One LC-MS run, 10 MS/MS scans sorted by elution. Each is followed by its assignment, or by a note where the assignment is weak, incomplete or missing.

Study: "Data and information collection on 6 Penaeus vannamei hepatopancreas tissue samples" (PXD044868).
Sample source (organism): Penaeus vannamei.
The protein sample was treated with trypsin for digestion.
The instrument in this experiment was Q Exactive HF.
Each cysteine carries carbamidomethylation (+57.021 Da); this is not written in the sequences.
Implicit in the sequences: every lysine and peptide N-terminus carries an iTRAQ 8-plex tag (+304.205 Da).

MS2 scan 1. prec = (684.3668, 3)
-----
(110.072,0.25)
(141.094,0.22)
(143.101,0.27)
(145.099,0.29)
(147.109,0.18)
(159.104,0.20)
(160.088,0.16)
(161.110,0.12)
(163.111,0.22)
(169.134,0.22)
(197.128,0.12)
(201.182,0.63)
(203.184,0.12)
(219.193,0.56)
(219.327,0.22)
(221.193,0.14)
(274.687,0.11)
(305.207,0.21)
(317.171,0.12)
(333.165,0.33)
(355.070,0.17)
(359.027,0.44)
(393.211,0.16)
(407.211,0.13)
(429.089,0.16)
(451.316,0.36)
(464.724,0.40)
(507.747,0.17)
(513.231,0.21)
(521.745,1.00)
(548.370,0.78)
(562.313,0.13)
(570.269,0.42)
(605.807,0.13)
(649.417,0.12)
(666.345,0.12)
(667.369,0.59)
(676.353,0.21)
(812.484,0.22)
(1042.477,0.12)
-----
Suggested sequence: QEGGHDNPVYTPK as its M+1 isotope
Probability correct: 99%
Share of listed intensity explained: 45%
Protein match: 8-lipoxygenase (C7M84_000463, A0A423TWI3)
Organism: Penaeus vannamei
Annotated peaks:
| m/z | ion |
|---|---|
| 110.07 | H immonium |
| 169.13 | PV-CO internal |
| 197.13 | PV internal |
| 274.69 | y2²⁺ |
| 407.21 | b5²⁺ |
| 451.32 | y1 |
| 464.72 | b6²⁺ |
| 513.23 | b7-NH3²⁺ |
| 521.75 | b7²⁺ |
| 548.37 | y2 |
| 562.31 | b2 |
| 570.27 | b8²⁺ |
| 649.42 | y3 |
| 676.35 | b4 |
| 812.48 | y4 |
| 1042.48 | b7 |

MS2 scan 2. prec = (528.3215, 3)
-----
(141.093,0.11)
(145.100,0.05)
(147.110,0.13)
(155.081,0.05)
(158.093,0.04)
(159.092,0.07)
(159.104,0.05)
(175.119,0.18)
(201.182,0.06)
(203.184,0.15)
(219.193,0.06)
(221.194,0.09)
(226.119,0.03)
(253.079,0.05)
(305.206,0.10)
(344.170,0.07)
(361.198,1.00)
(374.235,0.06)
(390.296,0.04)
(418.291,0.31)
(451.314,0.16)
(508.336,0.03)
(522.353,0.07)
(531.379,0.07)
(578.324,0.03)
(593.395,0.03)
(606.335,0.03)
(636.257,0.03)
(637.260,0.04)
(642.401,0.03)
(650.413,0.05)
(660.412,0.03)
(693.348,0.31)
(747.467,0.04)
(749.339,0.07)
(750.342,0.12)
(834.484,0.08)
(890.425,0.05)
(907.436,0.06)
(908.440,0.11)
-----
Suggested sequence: LLSTDPGAAK as its M+2 isotope
Probability correct: 99%
Share of listed intensity explained: 23%
Protein match: AP complex subunit beta (C7M84_024422, A0A3R7PTT3)
Organism: Penaeus vannamei
Annotated peaks:
| m/z | ion |
|---|---|
| 226.12 | PGA internal |
| 374.24 | y5²⁺ |
| 390.30 | a1 |
| 418.29 | b1 |
| 451.31 | y1 |
| 522.35 | y2 |
| 531.38 | b2 |
| 593.40 | y3 |
| 650.41 | y4 |
| 747.47 | y5 |
| 834.48 | b5 |

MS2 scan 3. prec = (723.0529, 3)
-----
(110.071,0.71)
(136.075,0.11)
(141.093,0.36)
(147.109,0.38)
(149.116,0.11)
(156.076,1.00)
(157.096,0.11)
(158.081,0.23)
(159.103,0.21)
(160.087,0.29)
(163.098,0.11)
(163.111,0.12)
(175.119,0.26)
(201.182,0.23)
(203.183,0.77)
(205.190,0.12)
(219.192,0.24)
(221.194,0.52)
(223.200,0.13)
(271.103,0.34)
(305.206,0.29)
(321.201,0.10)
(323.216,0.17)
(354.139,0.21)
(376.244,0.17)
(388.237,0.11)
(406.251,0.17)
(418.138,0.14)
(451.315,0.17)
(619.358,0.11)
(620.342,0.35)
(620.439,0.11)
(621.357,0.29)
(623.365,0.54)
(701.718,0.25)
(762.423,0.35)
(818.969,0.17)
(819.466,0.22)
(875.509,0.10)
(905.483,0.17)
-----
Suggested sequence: TVDLGDKGEIIM[+15.9949]DH
Probability correct: 85%
Share of listed intensity explained: 35%
Protein match: Endoribonuclease-like protein (C7M84_000958, A0A423TV46)
Organism: Penaeus vannamei
Annotated peaks:
| m/z | ion |
|---|---|
| 110.07 | H immonium |
| 156.08 | y1 |
| 271.10 | y2 |
| 354.14 | y3-CH4SO |
| 418.14 | y3 |
| 701.72 | precursor-CH4SO³⁺ |
| 762.42 | b9²⁺ |
| 818.97 | b10²⁺ |
| 819.47 | b10²⁺ 13C |
| 875.51 | b11²⁺ |
| 905.48 | b6 |

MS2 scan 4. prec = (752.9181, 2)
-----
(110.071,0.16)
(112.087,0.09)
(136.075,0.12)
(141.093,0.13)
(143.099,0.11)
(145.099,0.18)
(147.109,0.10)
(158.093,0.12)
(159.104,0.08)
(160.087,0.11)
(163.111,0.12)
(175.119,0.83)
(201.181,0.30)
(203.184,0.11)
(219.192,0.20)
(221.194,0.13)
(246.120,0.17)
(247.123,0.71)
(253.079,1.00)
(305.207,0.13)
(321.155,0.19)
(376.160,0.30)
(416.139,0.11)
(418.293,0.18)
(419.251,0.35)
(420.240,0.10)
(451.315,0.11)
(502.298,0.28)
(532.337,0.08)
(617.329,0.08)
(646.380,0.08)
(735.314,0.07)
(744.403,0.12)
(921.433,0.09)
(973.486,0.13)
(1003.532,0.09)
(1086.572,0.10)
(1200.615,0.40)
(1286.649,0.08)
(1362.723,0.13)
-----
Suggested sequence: NINLEDEVVR
Probability correct: 99%
Share of listed intensity explained: 29%
Protein match: NAD(P) transhydrogenase, mitochondrial (C7M84_023455, A0A3R7QM12)
Organism: Penaeus vannamei
Annotated peaks:
| m/z | ion |
|---|---|
| 112.09 | R-NH3 immonium |
| 158.09 | y1-NH3 |
| 175.12 | y1 |
| 419.25 | b1 |
| 502.30 | y4 |
| 532.34 | b2 |
| 617.33 | y5 |
| 646.38 | b3 |
| 744.40 | precursor-NH3²⁺ |
| 973.49 | y8 |
| 1003.53 | b6 |
| 1086.57 | y9 |

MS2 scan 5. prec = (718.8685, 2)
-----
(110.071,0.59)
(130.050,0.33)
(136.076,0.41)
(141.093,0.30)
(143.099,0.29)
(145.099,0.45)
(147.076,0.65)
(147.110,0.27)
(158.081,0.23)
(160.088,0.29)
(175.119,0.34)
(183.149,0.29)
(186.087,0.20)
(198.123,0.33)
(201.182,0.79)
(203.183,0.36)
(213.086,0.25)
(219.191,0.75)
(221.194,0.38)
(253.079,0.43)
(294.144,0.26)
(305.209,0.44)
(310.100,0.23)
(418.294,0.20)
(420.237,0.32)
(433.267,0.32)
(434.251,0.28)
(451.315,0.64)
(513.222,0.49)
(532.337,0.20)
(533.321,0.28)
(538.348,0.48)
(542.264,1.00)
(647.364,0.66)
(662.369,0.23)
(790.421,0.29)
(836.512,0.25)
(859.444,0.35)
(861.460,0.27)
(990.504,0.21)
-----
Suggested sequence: DLNPDVNAFQ
Probability correct: 99%
Share of listed intensity explained: 21%
Annotated peaks:
| m/z | ion |
|---|---|
| 130.05 | y1-NH3 |
| 147.08 | y1 |
| 294.14 | y2 |
| 305.21 | intact tag |
| 420.24 | b1 |
| 533.32 | b2 |
| 647.36 | b3 |
| 859.44 | b5 |

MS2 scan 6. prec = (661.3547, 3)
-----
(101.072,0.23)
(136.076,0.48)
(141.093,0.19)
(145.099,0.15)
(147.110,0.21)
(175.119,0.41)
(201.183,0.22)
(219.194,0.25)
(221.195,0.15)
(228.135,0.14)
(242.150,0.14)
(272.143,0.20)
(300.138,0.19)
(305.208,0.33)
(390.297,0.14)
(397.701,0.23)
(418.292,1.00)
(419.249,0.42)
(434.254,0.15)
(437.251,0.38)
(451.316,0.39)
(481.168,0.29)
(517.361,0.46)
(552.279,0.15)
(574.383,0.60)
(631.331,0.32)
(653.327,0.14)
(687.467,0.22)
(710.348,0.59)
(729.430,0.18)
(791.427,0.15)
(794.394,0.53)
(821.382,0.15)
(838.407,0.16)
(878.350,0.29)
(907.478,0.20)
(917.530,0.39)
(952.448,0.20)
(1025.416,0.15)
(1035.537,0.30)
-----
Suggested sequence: LVGLN[+0.9840]DLNQGTDYVR
Probability correct: 95%
Share of listed intensity explained: 51%
Annotated peaks:
| m/z | ion |
|---|---|
| 101.07 | Q immonium |
| 136.08 | Y immonium |
| 175.12 | y1 |
| 228.14 | LN internal |
| 390.30 | a1 |
| 418.29 | b1 |
| 437.25 | y3 |
| 517.36 | b2 |
| 552.28 | y4 |
| 574.38 | b3 |
| 653.33 | y5 |
| 687.47 | b4 |
| 710.35 | y6 |
| 821.38 | y7-NH3 |
| 838.41 | y7 |
| 917.53 | b6 |
| 952.45 | y8 |

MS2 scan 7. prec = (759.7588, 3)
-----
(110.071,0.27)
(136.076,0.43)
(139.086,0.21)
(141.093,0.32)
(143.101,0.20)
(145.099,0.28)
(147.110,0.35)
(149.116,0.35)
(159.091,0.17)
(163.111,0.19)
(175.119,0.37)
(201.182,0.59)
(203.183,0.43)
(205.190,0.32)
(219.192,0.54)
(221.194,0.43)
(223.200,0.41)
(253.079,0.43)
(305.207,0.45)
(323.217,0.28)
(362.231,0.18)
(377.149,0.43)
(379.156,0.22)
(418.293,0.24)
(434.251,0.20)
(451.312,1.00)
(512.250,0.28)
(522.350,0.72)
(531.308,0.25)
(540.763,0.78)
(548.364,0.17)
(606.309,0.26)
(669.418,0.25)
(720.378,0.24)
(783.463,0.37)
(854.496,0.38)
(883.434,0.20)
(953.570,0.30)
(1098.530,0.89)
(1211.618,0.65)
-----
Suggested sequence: EAGGTYGTGLIVANFAK
Probability correct: 99%
Share of listed intensity explained: 39%
Protein match: Chitin-binding type-4 domain-containing protein (C7M84_002279, A0A3R7QUR6)
Organism: Penaeus vannamei
Annotated peaks:
| m/z | ion |
|---|---|
| 136.08 | Y immonium |
| 379.16 | GGTY internal |
| 434.25 | b1 |
| 451.31 | y1 |
| 522.35 | y2 |
| 669.42 | y3 |
| 720.38 | b5 |
| 783.46 | y4 |
| 854.50 | y5 |
| 883.43 | b6 |
| 953.57 | y6 |
| 1098.53 | b9 |
| 1211.62 | b10 |

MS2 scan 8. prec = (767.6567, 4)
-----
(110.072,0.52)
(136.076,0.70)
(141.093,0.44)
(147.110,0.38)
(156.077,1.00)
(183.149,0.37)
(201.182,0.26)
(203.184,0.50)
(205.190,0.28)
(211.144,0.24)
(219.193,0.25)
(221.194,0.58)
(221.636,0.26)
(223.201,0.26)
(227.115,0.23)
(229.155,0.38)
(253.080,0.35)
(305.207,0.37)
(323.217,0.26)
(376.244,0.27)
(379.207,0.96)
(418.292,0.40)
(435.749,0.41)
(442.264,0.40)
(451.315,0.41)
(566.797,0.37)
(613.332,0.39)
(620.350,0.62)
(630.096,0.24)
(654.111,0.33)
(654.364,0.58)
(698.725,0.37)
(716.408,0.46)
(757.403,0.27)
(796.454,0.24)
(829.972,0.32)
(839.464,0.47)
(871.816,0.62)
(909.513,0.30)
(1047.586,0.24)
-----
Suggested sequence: HVTDLFDNYNLGVVRPDDELK
Probability correct: 80%
Annotated peaks:
| m/z | ion |
|---|---|
| 110.07 | H immonium |
| 136.08 | Y immonium |
| 221.64 | b1²⁺ |
| 379.21 | b4²⁺ |
| 435.75 | b5²⁺ |
| 442.26 | b1 |
| 451.32 | y1 |
| 566.80 | b7²⁺ |
| 716.41 | y10²⁺ |
| 757.40 | b4 |
| 829.97 | y12²⁺ |

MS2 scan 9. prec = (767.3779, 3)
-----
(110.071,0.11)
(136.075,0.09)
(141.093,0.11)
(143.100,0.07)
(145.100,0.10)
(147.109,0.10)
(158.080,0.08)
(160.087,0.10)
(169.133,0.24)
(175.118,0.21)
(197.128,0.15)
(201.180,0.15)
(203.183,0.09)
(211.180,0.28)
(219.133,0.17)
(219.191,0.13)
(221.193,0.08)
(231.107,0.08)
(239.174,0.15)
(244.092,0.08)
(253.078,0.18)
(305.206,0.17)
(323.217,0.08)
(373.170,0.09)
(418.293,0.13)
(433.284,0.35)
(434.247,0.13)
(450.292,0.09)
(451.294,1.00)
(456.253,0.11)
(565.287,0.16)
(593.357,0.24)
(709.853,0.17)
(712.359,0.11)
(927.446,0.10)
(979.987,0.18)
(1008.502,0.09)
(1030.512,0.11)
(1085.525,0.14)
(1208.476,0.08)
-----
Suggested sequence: EMFTNTGVTINEDEPVIS
Probability correct: 85%
Share of listed intensity explained: 13%
Annotated peaks:
| m/z | ion |
|---|---|
| 219.13 | y2 |
| 434.25 | b1 |
| 565.29 | b2 |
| 712.36 | b3 |
| 927.45 | b5 |
| 1085.53 | b7 |

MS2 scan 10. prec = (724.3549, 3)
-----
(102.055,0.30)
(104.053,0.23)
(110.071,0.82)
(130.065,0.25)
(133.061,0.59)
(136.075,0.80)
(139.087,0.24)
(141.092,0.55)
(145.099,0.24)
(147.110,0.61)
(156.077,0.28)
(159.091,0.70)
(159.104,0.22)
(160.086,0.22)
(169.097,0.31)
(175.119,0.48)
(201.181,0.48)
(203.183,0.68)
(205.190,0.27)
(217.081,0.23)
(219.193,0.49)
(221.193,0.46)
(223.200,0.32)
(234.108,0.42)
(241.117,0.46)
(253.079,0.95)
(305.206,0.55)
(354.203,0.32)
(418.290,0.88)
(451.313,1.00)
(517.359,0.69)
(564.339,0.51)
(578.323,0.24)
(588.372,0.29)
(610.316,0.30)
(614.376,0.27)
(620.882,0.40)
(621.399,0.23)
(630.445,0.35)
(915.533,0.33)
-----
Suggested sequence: LVIESSVEATDSSWETN
Probability correct: 55%
Annotated peaks:
| m/z | ion |
|---|---|
| 102.06 | E immonium |
| 133.06 | y1 |
| 159.09 | W immonium |
| 217.08 | y2-NH3 |
| 234.11 | y2 |
| 418.29 | b1 |
| 517.36 | b2 |
| 630.45 | b3 |
| 915.53 | b6-H2O |